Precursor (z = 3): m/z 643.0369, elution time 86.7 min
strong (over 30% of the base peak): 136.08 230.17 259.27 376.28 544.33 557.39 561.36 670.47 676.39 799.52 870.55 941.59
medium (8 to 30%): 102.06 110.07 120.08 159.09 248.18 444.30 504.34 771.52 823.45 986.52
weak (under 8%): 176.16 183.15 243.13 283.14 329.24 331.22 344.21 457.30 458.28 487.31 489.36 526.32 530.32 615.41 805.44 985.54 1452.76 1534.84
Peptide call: [TMT6plex]-TILLEAAYFN[Deamidated]GQK[TMT6plex]
Confidence: confident
Mods: a TMT 6/10/11-plex tag on the N-terminus, deamidation on N10 and a TMT 6/10/11-plex tag on K13 | Bond coverage: 12 of 12 | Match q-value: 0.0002 | Protein match: Phenylalanine--tRNA ligase beta subunit (pheT, P17922) | Neutral mass: 1926.089 Da
Fragment assignments: imm(E) at 102.06 | imm(F) at 120.08 | imm(Y) at 136.08 | whole tag at 230.17 | LE internal at 243.13 | b1 at 331.22 | y1 at 376.28 | b2 at 444.30 | y2-NH3 at 487.31 | y2 at 504.34 | y3-NH3 at 544.33 | b3 at 557.39 | y3 at 561.36 | b4 at 670.47 | y4 at 676.39 | a5 at 771.52 | b5 at 799.52 | y5 at 823.45 | b6 at 870.55 | b7 at 941.59 | y6 at 986.52

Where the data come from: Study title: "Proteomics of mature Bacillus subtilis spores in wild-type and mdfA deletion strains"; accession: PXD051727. Sample species: Bacillus subtilis PY79. Conditions of this sample: strain: PY79; material: mature spores; extract: high pH reversed-phase peptide fraction; fraction: 5. Enzyme: trypsin. Recorded on Orbitrap Fusion.